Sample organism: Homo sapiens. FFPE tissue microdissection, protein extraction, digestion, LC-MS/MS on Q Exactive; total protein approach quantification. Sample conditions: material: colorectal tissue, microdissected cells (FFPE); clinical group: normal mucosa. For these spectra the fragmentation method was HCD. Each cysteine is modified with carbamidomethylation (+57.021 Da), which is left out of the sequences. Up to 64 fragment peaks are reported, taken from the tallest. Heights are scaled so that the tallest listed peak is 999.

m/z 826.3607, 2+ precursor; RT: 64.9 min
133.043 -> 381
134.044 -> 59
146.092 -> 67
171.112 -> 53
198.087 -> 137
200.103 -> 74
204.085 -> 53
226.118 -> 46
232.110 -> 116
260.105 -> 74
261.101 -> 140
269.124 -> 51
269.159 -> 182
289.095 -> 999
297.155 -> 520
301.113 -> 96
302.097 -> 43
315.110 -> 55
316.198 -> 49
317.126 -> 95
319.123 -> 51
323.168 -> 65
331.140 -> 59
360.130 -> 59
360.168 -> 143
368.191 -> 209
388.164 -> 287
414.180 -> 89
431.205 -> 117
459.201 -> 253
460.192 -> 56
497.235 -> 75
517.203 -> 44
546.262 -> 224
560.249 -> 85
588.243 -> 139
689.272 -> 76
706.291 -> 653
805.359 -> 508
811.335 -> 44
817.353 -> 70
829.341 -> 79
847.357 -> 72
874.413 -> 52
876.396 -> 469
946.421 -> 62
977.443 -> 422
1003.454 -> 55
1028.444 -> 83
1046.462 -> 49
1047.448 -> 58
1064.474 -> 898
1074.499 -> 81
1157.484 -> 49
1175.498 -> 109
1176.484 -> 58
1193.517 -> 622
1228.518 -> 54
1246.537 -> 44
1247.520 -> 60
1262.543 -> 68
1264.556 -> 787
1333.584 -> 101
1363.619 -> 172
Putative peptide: AGCVAESTAVCRAQGD
Certainty: almost certain, 99%
Modified residues: only the fixed ones | Precursor mass error: -1.3 ppm | Residues whose order the peaks leave open: A1-C3, R12-A13, Q14-G15
Assignments:
imm. C(cam) 133.043
y1 134.044
internal VA 171.112
internal AQ 200.103
internal CV-CO 232.110
internal CV 260.105
a3 261.101
b3 289.095
y3-H2O 301.113
y3-NH3 302.097
internal GCV 317.126
y3 319.123
internal CVA 331.140
a4 360.168
b4 388.164
a5 431.205
b5 459.201
y5 546.262
a6 560.249
b6 588.243
y6 706.291
y7 805.359
precursor-H2O²⁺ 817.353
b9-H2O 829.341
b9 847.357
y8 876.396
b10 946.421
y9 977.443
y10-H2O 1046.462
y10-NH3 1047.448
y10 1064.474
y11-H2O 1175.498
y11-NH3 1176.484
y11 1193.517
y12-H2O 1246.537
y12-NH3 1247.520
y12 1264.556
b13 1333.584
y13 1363.619